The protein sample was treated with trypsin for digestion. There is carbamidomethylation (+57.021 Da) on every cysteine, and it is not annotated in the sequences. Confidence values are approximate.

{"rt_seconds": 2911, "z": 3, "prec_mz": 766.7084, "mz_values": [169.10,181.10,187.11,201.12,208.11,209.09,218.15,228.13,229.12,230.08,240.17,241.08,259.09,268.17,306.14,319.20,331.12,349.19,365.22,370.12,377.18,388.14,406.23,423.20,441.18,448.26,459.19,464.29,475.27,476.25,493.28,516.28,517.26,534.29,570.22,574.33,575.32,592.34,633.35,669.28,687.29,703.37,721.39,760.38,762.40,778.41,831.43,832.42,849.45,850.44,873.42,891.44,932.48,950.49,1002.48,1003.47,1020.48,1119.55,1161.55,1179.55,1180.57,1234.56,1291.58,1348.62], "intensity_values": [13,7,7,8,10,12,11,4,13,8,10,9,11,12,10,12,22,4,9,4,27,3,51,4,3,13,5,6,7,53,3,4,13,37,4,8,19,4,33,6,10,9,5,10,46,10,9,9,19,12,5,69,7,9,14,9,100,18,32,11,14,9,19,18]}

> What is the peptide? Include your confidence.
QPPAVVEGATGGDVEEEVQSTAK [99%]

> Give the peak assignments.
1020.48 -> y9; 891.44 -> y8; 476.25 -> b5-NH3; 406.23 -> y4; 762.40 -> y7; 534.29 -> y5; 633.35 -> y6; 1161.55 -> b13-H2O; 377.18 -> b4-NH3; 331.12 -> internal TGGD; 849.45 -> b9; 575.32 -> b6-NH3; 1348.62 -> y13; 1119.55 -> y10; 517.26 -> y5-NH3; 169.10 -> internal PA; 229.12 -> internal VE; 319.20 -> y3; 209.09 -> b2-NH3; 268.17 -> internal PAV; 259.09 -> internal EE; 218.15 -> y2; 778.41 -> b8; 306.14 -> b3-NH3; 208.11 -> b2-H2O; 703.37 -> b7-H2O; 832.42 -> b9-NH3; 241.08 -> internal EE-H2O; 365.22 -> internal PPAV; 950.49 -> b10; 831.43 -> b9-H2O; 230.08 -> internal GGD; 574.33 -> b6-H2O; 201.12 -> y2-NH3; 475.27 -> b5-H2O; 932.48 -> b10-H2O; 464.29 -> internal PPAVV; 721.39 -> b7; 516.28 -> y5-H2O; 228.13 -> internal VQ; 370.12 -> internal EEE-H2O; 592.34 -> b6; 493.28 -> b5; 388.14 -> internal EEE

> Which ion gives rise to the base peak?
It is y9 at m/z 1020.48: the last 9 residues (EEEVQSTAK), charge 1+.

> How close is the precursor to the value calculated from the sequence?
Theory gives m/z 766.7080; the error is then +0.5 ppm.